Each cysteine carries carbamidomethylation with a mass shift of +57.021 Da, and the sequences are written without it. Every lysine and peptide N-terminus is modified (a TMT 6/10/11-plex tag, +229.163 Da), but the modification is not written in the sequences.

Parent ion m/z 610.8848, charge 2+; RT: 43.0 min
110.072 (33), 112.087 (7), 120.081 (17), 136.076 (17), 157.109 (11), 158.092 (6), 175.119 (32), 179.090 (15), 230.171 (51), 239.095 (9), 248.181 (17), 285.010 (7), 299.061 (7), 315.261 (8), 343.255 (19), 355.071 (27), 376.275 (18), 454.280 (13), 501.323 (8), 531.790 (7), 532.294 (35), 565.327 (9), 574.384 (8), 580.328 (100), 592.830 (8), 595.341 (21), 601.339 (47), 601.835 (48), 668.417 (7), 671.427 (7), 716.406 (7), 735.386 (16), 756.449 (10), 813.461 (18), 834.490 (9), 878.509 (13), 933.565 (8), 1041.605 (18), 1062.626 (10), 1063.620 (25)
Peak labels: 175.119: y1, 878.509: y7, 343.255: b1, 671.427: b4, 834.490: b5, 933.565: b6, 157.109: y1-H2O, 158.092: y1-NH3, 315.261: a1, 112.087: imm. R-NH3, 136.076: imm. Y, 230.171: cleaved tag
Best hit: IIQSYVLR [0.99]
PTMs: only the fixed ones; Monoisotopic mass: 1219.7491 Da; Precursor error: +4.8 ppm; Share of listed intensity explained: 25%; Bond coverage: 5 of 7; Protein match: Ccdc186 (Ccdc186, A0ABZ3NNW6); Species: Rattus norvegicus; Order taken from the database: I2-S4

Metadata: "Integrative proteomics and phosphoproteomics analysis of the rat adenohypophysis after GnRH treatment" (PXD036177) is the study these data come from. The analysed material came from Rattus norvegicus. The sample: material: adenohypophysis; multiplexed conditions: negative control and GnRH (gonadorelin) treated. Protease used: trypsin. Setup: Q Exactive HF, HCD.